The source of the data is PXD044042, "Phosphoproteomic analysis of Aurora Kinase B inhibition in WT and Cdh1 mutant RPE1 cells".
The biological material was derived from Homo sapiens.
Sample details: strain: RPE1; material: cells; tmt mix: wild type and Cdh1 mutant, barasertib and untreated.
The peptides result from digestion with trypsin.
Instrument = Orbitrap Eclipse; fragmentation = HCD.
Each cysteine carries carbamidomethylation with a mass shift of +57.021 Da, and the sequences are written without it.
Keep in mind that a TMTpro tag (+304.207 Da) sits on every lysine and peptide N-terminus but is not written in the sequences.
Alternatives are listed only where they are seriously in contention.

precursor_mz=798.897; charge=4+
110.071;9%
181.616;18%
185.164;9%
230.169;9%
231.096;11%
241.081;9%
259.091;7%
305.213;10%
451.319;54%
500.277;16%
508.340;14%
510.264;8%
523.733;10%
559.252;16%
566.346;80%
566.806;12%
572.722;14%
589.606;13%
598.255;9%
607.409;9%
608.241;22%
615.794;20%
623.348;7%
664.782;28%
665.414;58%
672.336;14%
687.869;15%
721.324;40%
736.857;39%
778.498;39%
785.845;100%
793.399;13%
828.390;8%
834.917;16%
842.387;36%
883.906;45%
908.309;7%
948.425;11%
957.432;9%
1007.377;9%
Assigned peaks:
mz,ion
785.845,b11^2
566.346,y2
665.414,y3
451.319,y1
883.906,b13-H2O^2
721.324,b10^2
778.498,y4
736.857,b11-H3PO4^2
842.387,b12^2
664.782,b9^2
608.241,b8^2
615.794,b9-H3PO4^2
559.252,b8-H3PO4^2
572.722,b7^2
672.336,b10-H3PO4^2
793.399,b12-H3PO4^2
948.425,b14-H2O^2
231.096,internal TE
523.733,b7-H3PO4^2
305.213,tag ion
241.081,internal EE-H2O
110.071,imm H
598.255,b3-H3PO4
957.432,b14^2
1007.377,b6
908.309,b5
259.091,internal EE
Match: GS(ph)S(ph)PDVHALLEITEESDAVLVDK
Reliability: near certain
Other candidates: none
Matched intensity: 82%; Source protein: Caveolae-associated protein 1 (CAVIN1, Q6NZI2); Location: 364-386; Measured neutral mass: 3191.559 Da; Residues the ladder does not order: G1-D5, T13-E14, E15-V19